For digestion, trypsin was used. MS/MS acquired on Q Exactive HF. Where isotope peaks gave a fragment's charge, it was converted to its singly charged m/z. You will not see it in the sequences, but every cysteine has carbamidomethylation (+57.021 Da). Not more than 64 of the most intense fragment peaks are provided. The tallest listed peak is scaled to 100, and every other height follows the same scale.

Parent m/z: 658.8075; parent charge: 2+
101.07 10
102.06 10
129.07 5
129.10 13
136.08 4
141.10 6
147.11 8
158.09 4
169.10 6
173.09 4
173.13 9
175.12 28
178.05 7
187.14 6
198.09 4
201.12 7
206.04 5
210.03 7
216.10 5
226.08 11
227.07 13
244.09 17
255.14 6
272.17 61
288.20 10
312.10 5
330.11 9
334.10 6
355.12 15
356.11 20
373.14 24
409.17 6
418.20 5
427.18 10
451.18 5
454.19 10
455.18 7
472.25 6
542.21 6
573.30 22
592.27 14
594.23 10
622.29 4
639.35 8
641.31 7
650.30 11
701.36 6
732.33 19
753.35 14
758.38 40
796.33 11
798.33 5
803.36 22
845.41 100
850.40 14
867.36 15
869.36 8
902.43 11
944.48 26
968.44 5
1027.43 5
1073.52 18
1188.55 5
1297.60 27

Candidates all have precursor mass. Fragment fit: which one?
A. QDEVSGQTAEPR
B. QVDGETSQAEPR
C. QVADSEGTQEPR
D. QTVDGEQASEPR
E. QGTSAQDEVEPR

Choice A, QDEVSGQTAEPR.

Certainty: very high, 99%
What each peak is: 101.07 (a1), 102.06 (imm. E), 158.09 (y1-17), 173.09 (internal-TA), 175.12 (y1), 216.10 (a2), 226.08 (b2-18), 227.07 (b2-17), 244.09 (b2), 255.14 (y2-17), 272.17 (y2), 355.12 (b3-18), 356.11 (b3-17), 373.14 (b3), 454.19 (b4-18), 455.18 (b4-17), 472.25 (y4), 542.21 (b5-17), 573.30 (y5), 650.30 (precursor-17^2), 701.36 (y6), 758.38 (y7), 845.41 (y8), 944.48 (y9), 1027.43 (b10-18), 1073.52 (y10), 1188.55 (y11)